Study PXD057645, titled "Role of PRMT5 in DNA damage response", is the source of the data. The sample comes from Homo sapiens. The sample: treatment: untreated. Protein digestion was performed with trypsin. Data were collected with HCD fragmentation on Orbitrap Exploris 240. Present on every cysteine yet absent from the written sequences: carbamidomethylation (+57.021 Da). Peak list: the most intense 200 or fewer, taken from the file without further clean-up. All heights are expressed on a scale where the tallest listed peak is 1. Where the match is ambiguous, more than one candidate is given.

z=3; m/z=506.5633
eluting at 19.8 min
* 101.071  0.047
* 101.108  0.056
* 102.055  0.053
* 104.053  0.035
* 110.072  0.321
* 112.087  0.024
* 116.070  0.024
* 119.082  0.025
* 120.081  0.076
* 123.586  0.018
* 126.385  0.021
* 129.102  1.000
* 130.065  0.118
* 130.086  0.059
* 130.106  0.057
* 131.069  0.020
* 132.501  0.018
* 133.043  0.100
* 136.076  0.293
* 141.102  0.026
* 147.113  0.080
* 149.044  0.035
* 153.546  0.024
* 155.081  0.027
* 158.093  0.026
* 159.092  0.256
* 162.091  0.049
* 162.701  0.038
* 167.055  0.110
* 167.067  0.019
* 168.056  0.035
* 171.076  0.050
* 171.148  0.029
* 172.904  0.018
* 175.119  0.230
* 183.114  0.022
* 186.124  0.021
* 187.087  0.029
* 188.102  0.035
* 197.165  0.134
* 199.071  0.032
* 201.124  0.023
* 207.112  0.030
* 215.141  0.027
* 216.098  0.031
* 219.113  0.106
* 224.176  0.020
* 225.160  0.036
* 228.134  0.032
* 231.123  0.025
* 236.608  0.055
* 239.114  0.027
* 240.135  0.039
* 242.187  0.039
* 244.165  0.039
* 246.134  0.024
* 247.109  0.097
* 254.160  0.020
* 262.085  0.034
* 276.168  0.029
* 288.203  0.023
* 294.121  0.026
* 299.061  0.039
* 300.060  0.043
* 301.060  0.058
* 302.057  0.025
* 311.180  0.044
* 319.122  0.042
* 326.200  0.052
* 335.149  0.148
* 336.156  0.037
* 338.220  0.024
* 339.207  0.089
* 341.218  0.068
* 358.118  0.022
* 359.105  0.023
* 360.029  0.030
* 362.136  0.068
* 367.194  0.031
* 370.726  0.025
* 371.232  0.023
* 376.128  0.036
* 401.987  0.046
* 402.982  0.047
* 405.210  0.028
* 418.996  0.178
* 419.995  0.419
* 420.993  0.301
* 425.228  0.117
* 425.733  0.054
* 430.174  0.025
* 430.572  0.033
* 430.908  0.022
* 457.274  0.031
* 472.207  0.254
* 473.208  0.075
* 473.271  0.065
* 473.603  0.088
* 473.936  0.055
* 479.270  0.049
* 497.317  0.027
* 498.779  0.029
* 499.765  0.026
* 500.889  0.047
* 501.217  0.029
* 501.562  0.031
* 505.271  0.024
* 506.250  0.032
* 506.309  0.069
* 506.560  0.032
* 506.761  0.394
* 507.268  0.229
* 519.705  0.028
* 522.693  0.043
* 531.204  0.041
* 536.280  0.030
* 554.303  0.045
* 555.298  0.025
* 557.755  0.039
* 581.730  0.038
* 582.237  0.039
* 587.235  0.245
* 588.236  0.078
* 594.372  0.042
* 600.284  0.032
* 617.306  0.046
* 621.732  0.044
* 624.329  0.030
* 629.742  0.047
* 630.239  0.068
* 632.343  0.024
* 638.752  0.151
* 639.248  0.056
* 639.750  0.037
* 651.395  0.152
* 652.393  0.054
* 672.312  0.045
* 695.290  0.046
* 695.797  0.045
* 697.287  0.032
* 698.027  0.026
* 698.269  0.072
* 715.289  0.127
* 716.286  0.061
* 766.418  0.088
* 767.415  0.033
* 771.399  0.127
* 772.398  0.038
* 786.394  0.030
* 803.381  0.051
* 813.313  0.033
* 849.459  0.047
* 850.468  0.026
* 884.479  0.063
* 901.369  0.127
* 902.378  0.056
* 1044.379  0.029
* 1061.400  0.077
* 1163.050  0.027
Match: KINTCWQDHCR, 0.99
Modified residues: only the fixed ones; Elemental formula: C62H96N22O19S2; Theoretical neutral mass: 1516.6664 Da; Explained intensity: 33%; Taxon: Homo sapiens; Observed mass: 1516.668 Da; Order not shown by the fragments: none
Fragment annotation: 175.119: y1 +R | 335.149: y2 +C | 472.207: y3 +H | 236.608: y3^2 | 587.235: y4 +D | 294.121: y4^2 | 715.289: y5 +Q | 901.369: y6 +W | 1061.400: y7 +C | 531.204: y7^2 | 581.730: y8^2 +T | 638.752: y9^2 +N | 695.290: y10^2 +I | 242.187: b2 +KI | 457.274: b4 +NT | 617.306: b5 +C | 803.381: b6 +W | 158.093: y1-NH3 | 697.287: y5-H2O | 698.269: y5-NH3 | 1044.379: y7-NH3 | 522.693: y7-NH3^2 | 629.742: y9-H2O^2 | 630.239: y9-NH3^2 | 224.176: b2-H2O | 225.160: b2-NH3 | 338.220: b3-H2O | 339.207: b3-NH3 | 600.284: b5-NH3 | 101.108: a1 | 500.889: precursor-NH3^3 | 506.560: precursor^3 | 358.118: internal NTC-H2O | 376.128: internal NTC | 101.071: imm. Q | 110.072: imm. H | 112.087: imm. R-NH3 | 133.043: imm. C(cam) | 159.092: imm. W | 473.208: y3+i | 582.237: y8^2+i | 588.236: y4+i | 639.248: y9^2+i | 639.750: y9^2+2i | 695.797: y10^2+i | 716.286: y5+i | 902.378: y6+i